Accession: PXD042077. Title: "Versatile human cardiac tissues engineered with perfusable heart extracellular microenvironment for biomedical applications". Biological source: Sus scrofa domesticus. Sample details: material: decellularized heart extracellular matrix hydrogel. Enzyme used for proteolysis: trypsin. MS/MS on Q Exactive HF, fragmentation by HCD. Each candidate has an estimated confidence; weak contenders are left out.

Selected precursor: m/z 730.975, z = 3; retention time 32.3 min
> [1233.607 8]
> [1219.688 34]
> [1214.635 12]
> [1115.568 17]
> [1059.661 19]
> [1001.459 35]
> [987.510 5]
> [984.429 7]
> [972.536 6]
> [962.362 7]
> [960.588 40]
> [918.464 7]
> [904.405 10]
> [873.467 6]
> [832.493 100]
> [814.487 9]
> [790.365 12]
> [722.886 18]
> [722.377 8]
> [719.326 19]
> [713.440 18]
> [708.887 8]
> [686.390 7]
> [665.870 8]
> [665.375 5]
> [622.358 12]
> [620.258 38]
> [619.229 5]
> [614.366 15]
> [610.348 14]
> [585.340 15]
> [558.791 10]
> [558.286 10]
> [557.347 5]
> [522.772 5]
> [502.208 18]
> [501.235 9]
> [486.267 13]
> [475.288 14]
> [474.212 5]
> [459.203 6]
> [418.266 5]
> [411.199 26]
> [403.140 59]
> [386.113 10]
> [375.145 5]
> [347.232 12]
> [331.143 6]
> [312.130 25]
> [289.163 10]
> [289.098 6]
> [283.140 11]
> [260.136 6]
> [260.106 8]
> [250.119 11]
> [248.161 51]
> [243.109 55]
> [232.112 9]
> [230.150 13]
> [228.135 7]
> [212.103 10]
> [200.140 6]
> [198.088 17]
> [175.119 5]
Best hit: [+57.0215]-LC[+57.0215]QC[+57.0215]NDNIDPNAVGNC[+57.0215]NR (confidence 90%)
PTMs: carbamidomethylation on the N-terminus, carbamidomethylation on C2, carbamidomethylation on C4 and carbamidomethylation on C16
Intensity explained: 16%
Bond coverage: 10 of 17
Residues the ladder does not order: L1-C2, N5-D9, G14-C16
Peak annotations: y1 175.119; y2 289.163; b2 331.143; b3 459.203; y9^2+ 501.235; b4 619.229; y5 620.258; y6 719.326; y7 790.365; y8 904.405; y9-17 984.429; y9 1001.459